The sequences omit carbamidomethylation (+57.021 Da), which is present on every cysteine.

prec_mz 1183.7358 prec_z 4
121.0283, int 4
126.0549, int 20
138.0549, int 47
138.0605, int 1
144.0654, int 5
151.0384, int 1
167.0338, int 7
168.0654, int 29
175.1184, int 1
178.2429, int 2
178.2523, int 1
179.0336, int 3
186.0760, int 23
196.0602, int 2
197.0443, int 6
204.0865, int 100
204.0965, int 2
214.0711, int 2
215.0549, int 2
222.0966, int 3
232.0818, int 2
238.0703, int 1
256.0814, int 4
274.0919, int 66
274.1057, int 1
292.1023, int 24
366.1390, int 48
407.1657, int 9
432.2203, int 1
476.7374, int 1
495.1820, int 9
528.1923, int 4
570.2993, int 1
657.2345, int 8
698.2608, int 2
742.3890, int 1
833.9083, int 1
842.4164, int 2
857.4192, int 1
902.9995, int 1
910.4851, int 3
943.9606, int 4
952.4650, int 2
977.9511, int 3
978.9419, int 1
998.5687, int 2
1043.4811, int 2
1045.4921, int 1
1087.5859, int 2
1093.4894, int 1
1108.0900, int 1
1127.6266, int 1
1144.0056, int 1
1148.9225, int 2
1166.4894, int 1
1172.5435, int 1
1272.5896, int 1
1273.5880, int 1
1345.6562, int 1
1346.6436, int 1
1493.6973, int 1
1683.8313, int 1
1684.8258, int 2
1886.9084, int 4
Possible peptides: {"LANLTQGEDQYYLR, glycosylated (about 3048 Da of glycan, composition uncertain)": "probable, 90%"}
Peak annotations: 138.0549 -> HexNAc fragment; 144.0654 -> HexNAc fragment; 168.0654 -> HexNAc-2H2O; 175.1184 -> y1+; 186.0760 -> HexNAc-H2O; 204.0865 -> HexNAc; 274.0919 -> NeuAc-H2O; 292.1023 -> NeuAc; 366.1390 -> HexHexNAc; 528.1923 -> Hex2HexNAc; 657.2345 -> HexHexNAcNeuAc; 742.3890 -> y5+; 842.4164 -> Y0++; 857.4192 -> y6+; 943.9606 -> Y1++; 1043.4811 -> y8+; 1045.4921 -> Y2++; 1272.5896 -> y10+; 1273.5880 -> y10+ isotope; 1683.8313 -> Y0+; 1684.8258 -> Y0+ isotope; 1886.9084 -> Y1+

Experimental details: Taxonomy: Homo sapiens. Spatial proteomics of human lumbar intervertebral discs from a young and an aged cadaver, sampling 11 locations (outer and inner annulus fibrosus, nucleus pulposus and transition zone) across three disc levels to build a reference proteome and describe age-related changes. Recorded for this sample: material: intervertebral disc; extract: 4M guanidine hydrochloride extract, tryptic peptides; fraction: high pH reversed-phase fraction 2. For digestion, trypsin was used. The spectra come from Orbitrap Fusion Lumos, and fragmentation was by HCD.